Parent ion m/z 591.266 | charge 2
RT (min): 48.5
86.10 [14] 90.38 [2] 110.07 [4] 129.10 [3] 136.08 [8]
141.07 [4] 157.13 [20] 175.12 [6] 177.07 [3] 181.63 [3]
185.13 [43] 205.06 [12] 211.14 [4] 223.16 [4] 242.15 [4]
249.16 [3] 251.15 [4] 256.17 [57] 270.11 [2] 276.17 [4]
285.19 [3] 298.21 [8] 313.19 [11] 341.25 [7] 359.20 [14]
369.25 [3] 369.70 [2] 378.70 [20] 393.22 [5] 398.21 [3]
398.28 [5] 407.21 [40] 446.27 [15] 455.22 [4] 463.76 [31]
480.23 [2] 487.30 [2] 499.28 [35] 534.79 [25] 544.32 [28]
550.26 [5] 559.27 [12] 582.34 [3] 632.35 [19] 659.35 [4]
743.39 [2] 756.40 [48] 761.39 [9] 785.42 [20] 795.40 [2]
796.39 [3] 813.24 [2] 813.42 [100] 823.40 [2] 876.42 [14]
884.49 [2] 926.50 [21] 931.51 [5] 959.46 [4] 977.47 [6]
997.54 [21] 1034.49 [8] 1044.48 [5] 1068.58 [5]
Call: M(+15.99)GTDEWGLTR - 0.99
Mods: oxidation on M1; Elemental formula: C49H76N14O18S; Theoretical neutral mass: 1180.5183 Da; Explained intensity: 17%; Bond coverage: 8 of 9; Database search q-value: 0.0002; Precursor neutral mass: 1180.517 Da
Ions assigned: {"y1": 175.12, "y2": 276.17, "y4": 446.27, "y5": 632.35, "y6": 761.39, "y7": 876.42, "y8": 977.47, "y9": 1034.49, "b2": 205.06, "y6-H2O": 743.39, "y8-H2O": 959.46, "y8-H2O++": 480.23, "b2-CH4SO": 141.07, "a2": 177.07, "precursor-CH4SO++": 559.27, "immonium L/I": 86.10}

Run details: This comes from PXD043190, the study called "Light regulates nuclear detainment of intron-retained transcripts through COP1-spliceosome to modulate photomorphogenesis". The sample was sourced from Arabidopsis thaliana. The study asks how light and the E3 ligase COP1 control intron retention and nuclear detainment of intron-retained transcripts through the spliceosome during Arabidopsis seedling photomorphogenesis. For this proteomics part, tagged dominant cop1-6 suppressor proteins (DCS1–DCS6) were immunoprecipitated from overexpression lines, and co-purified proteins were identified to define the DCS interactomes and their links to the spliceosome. Sample details: genotype: DCS3 overexpression (HA tag); treatment: immunoprecipitation bait DCS3 (HA tag). Digestion was done with trypsin. The spectra come from Orbitrap Fusion, and fragmentation was by HCD.